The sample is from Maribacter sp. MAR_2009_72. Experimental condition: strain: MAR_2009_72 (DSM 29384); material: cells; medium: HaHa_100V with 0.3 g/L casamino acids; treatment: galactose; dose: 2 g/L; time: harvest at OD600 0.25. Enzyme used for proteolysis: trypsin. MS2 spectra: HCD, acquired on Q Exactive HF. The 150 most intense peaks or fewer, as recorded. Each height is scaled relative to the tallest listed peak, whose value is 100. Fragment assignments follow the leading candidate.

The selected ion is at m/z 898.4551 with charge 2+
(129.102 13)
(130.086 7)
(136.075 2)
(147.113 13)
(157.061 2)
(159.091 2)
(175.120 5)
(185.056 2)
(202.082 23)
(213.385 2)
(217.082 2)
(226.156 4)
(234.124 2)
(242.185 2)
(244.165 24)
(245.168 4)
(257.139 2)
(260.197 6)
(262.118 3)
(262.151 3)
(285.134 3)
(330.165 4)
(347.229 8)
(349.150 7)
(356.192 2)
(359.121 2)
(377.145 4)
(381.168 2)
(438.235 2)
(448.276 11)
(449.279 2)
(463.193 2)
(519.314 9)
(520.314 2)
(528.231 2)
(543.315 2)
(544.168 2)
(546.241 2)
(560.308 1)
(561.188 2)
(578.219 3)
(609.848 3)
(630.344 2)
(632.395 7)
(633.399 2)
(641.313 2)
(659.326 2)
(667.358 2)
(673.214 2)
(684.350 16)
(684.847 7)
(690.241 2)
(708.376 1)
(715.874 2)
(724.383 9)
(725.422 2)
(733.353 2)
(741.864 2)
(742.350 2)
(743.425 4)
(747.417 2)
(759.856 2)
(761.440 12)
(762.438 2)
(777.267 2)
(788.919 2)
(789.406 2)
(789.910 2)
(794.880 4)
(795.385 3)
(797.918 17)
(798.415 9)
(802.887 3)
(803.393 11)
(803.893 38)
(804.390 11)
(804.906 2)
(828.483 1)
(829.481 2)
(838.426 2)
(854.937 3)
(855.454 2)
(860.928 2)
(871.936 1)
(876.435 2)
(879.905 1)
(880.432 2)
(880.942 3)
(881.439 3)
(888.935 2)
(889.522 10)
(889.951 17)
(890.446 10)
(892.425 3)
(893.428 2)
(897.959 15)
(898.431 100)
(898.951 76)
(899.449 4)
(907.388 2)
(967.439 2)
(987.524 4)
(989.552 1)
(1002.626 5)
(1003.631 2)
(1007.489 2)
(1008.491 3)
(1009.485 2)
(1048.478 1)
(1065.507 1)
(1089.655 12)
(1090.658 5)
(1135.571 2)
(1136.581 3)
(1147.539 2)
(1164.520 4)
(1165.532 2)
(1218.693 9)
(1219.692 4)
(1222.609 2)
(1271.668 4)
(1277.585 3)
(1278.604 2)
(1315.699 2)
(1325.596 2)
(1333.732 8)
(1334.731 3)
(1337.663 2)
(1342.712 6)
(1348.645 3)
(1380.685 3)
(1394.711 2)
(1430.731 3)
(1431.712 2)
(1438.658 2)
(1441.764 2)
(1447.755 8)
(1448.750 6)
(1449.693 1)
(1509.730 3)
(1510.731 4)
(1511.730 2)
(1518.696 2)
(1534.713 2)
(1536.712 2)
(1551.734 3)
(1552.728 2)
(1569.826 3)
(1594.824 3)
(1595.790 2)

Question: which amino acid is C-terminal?
The residue is lysine (K).

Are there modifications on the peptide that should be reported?
No, there is none to report.

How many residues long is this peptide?
Residue count: 16.

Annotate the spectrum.
147.113 = y1, 260.197 = y2, 347.229 = y3, 448.276 = y4, 519.314 = y5, 632.395 = y6, 761.440 = y7, 889.522 = y8, 1002.626 = y9, 1089.655 = y10, 1218.693 = y11, 609.848 = y11++, 1333.732 = y12, 667.358 = y12++, 1447.755 = y13, 724.383 = y13++, 1594.824 = y14, 797.918 = y14++, 854.937 = y15++, 202.082 = b2, 349.150 = b3, 463.193 = b4, 578.219 = b5, 907.388 = b8, 1164.520 = b10, 1277.585 = b11, 1348.645 = b12, 1449.693 = b13, 1536.712 = b14, 129.102 = y1-H2O, 130.086 = y1-NH3, 242.185 = y2-H2O, 743.425 = y7-H2O, 1315.699 = y12-H2O, 1430.731 = y13-NH3, 715.874 = y13-NH3++, 788.919 = y14-H2O++, 789.406 = y14-NH3++, 185.056 = b2-NH3, 561.188 = b5-NH3, 690.241 = b6-NH3, 777.267 = b7-NH3, 1518.696 = b14-H2O, 759.856 = b14-H2O++, 889.951 = p-NH3++, 217.082 = int ES, 234.124 = int NF-CO, 262.118 = int NF, 330.165 = int ESI, 359.121 = int NDE, 377.145 = int FND, 449.279 = y4 iso1, 520.314 = y5 iso1, 633.399 = y6 iso1, 762.438 = y7 iso1, 789.910 = y14-NH3++ iso1, 798.415 = y14++ iso1, 890.446 = p-NH3++ iso1, 1003.631 = y9 iso1, 1090.658 = y10 iso1, 1165.532 = b10 iso1, 1219.692 = y11 iso1, 1334.731 = y12 iso1, 1448.750 = y13 iso1

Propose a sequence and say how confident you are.
SNFNDESIKELATSIK
How sure: firm

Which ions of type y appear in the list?
y1, y2, y3, y4, y5, y6, y7, y8, y9, y10, y11, y12, y13, y14 and y15.

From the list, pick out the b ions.
b2, b3, b4, b5, b8, b10, b11, b12, b13 and b14.

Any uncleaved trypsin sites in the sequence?
Missed cleavage count: 1; located after K9.

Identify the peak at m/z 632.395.
The ion y6 gives the peak at m/z 632.395; it corresponds to the last 6 residues (LATSIK), charge 1+.